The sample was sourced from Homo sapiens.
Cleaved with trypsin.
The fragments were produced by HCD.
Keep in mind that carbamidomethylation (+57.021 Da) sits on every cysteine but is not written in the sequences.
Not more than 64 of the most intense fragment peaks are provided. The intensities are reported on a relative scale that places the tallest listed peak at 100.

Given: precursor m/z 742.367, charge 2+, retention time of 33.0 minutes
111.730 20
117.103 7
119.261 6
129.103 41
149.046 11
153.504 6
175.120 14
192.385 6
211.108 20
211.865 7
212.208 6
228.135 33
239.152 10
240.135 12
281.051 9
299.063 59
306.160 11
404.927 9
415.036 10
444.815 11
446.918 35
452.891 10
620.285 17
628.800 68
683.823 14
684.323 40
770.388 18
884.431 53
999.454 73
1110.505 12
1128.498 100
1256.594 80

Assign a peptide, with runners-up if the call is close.
#1 VQKEDNSTYIMR, 0.99

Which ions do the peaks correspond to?
| m/z | ion |
|---|---|
| 175.12 | y1+ |
| 306.16 | y2+ |
| 770.39 | y6+ |
| 884.43 | y7+ |
| 999.45 | y8+ |
| 1128.50 | y9+ |
| 1256.59 | y10+ |
| 628.80 | y10++ |
| 228.14 | b2+ |
| 1110.51 | y9-H2O+ |
| 620.29 | y10-NH3++ |
| 683.82 | y11-H2O++ |
| 684.32 | y11-NH3++ |
| 211.11 | b2-NH3+ |

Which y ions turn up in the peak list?
y1, y2, y6, y7, y8, y9 and y10.